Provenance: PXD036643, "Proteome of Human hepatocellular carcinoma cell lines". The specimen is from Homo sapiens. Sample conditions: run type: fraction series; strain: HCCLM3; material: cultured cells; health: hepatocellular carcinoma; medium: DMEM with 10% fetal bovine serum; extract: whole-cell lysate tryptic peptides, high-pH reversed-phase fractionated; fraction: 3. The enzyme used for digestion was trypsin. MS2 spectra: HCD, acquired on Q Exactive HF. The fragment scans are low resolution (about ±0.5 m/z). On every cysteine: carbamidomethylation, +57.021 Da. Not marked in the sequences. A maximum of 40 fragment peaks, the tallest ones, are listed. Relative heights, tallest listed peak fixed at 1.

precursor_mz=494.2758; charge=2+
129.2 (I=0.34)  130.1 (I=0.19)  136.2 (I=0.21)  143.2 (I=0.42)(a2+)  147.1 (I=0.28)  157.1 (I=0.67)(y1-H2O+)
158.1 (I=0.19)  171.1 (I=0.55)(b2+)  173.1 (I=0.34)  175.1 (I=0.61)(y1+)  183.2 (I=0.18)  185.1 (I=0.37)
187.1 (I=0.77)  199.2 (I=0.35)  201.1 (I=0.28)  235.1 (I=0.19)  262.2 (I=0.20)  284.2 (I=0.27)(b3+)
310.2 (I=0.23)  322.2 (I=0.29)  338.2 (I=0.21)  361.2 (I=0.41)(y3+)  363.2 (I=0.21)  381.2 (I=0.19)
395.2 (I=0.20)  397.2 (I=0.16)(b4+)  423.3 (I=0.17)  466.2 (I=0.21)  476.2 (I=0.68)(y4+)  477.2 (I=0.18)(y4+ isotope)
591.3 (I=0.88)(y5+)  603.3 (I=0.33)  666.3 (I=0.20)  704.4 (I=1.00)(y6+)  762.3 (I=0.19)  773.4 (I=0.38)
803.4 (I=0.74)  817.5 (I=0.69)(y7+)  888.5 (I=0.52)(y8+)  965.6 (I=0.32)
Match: VALLDDSVR - very strong
PTMs: none | Theoretical neutral mass: 986.5397 Da | Bonds covered: 7 of 8 | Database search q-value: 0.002 | Protein: Aladin (AAAS, Q9NRG9) | Precursor neutral mass: 986.537 Da | Cleavage: one end was not made by the enzyme | Residues whose order the peaks leave open: S7-V8